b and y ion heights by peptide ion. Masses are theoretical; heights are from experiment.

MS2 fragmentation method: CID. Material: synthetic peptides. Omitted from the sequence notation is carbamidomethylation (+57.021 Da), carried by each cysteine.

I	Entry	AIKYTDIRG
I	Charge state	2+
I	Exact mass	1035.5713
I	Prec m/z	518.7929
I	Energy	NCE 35
#Ion m/z,intensity,Ion
185.128,2,b2
281.153,1,y5^2
313.223,3,b3
345.224,100,y3
426.732,72,y7^2
460.251,9,y4
476.287,12,b4
481.277,5,b8^2
483.274,4,y8^2
561.299,22,y5
577.334,2,b5
692.361,72,b6
724.362,57,y6
852.457,14,y7

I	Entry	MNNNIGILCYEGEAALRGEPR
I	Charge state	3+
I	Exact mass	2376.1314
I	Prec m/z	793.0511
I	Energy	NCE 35
#Ion m/z,intensity,Ion
246.091,1,b2
272.172,3,y2
458.236,1,y4
474.177,3,b4
528.283,2,y10^2
587.261,12,b5
592.805,2,y11^2
674.336,3,y12^2
757.366,3,b7
810.894,29,y14^2
867.436,8,y15^2
895.946,100,y16^2
952.488,15,y17^2
1009.510,11,y18^2
1053.491,5,b19^2
1066.531,18,y19^2
1123.553,4,y20^2

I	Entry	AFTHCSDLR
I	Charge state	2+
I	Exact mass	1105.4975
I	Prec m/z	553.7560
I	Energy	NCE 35
#Ion m/z,intensity,Ion
175.119,3,y1
219.113,2,b2
288.203,94,y2
320.160,2,b3
394.179,15,y6^2
444.703,27,y7^2
457.219,5,b4
490.262,5,y4
518.237,5,y8^2
617.250,4,b5
650.293,17,y5
787.352,9,y6
819.309,100,b7
888.399,8,y7
932.393,2,b8

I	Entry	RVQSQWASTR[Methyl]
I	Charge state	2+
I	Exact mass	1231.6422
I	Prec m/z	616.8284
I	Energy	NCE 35
#Ion m/z,intensity,Ion
189.135,15,y1
256.177,3,b2
290.182,2,y2
377.214,2,y3
384.235,5,b3
393.206,4,b6^2
428.725,4,b7^2
448.251,5,y4
471.267,5,b4
538.778,1,y9^2
599.326,100,b5
634.331,7,y5
762.389,4,y6
785.405,15,b6
849.421,11,y7
856.442,31,b7
943.474,19,b8
977.480,15,y8
1044.522,31,b9
1076.548,17,y9

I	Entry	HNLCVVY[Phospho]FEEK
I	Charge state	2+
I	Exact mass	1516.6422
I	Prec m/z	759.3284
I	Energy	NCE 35
#Ion m/z,intensity,Ion
252.109,36,b2
276.155,16,y2
362.184,1,b6^2
365.193,20,b3
398.152,2,y5^2
405.198,5,y3
483.699,6,b7^2
497.220,6,y7^2
525.224,20,b4
552.266,24,y4
557.233,15,b8^2
577.235,7,y8^2
621.754,3,b9^2
624.292,35,b5
633.777,4,y9^2
686.276,11,b10^2
690.799,11,y10^2
723.361,66,b6
795.296,73,y5
894.365,71,y6
966.390,41,b7
993.433,61,y7
1113.459,19,b8
1153.464,78,y8
1242.501,61,b9
1266.548,100,y9
1371.544,37,b10
1380.591,49,y10

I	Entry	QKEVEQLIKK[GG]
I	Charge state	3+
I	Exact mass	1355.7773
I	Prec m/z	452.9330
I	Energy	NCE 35
#Ion m/z,intensity,Ion
243.140,1,b4^2
261.156,1,y1
307.661,4,b5^2
308.213,6,y4^2
371.690,15,b6^2
386.203,1,b3
428.232,78,b7^2
484.774,8,b8^2
485.272,6,b4
486.298,2,y7^2
502.335,100,y3
548.822,2,b9^2
550.819,3,y8^2
615.419,56,y4
742.373,5,b6
743.477,10,y5
855.457,3,b7

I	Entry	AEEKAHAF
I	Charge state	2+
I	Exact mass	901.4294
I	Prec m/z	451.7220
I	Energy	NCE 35
#Ion m/z,intensity,Ion
166.086,18,y1
201.087,55,b2
237.123,43,y2
287.161,6,y5^2
330.130,14,b3
333.664,20,b6^2
351.682,78,y6^2
369.182,100,b7^2
374.182,97,y3
416.203,29,y7^2
445.219,66,y4
529.262,2,b5
573.314,24,y5
666.321,69,b6
702.357,71,y6
737.358,11,b7

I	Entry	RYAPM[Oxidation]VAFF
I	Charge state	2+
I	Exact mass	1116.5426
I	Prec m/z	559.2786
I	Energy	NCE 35
#Ion m/z,intensity,Ion
166.086,3,y1
313.155,22,y2
367.686,3,b6^2
384.192,3,y3
391.209,6,b3
403.205,20,b7^2
476.739,100,b8^2
483.260,2,y4
635.297,4,b5
727.348,5,y6
734.365,8,b6
805.403,35,b7
952.471,14,b8